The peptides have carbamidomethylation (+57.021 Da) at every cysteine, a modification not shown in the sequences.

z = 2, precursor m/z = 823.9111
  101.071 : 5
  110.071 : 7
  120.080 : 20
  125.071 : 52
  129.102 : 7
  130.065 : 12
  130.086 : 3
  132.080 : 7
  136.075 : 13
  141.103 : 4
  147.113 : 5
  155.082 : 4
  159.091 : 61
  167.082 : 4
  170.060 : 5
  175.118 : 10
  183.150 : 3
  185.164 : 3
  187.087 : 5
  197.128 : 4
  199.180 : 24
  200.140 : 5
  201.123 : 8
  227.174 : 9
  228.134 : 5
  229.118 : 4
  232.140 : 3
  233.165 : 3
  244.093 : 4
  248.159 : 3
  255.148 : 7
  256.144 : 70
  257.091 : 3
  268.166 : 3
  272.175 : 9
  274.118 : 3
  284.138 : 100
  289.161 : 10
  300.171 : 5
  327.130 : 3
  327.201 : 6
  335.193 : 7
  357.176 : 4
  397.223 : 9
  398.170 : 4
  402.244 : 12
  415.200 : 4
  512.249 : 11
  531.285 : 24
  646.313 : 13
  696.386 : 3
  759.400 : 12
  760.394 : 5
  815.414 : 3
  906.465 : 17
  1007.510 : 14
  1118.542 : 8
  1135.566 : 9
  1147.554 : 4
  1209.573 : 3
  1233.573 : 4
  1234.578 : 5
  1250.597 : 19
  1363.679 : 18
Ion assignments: 101.071 = immonium Q, 120.080 = immonium F, 159.091 = immonium W, 175.118 = y1+, 201.123 = int. LD-CO, 228.134 = int. LGG, 229.118 = int. LD, 232.140 = y2+, 244.093 = int. DQ, 256.144 = a2+, 272.175 = int. WL-CO, 284.138 = b2+, 289.161 = y3+, 300.171 = int. WL, 357.176 = int. LDQ, 397.223 = b3+, 402.244 = y4+, 512.249 = b4+, 531.285 = y5+, 646.313 = y6+, 759.400 = y7+, 906.465 = y8+, 1007.510 = y9+, 1118.542 = y10-NH3+, 1135.566 = y10+, 1233.573 = y11-NH3+, 1234.578 = y11-NH3+ iso1, 1250.597 = y11+, 1363.679 = y12+
Rank 1: PWLDQTFIDELGGR
Match probability: 0.99
PTMs: none
Calculated monoisotopic mass: 1645.8100 Da
Matched intensity: 67%
Bond coverage: 12 of 13

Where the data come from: Protease used: trypsin. Precursors were fragmented using HCD; instrument: Q Exactive.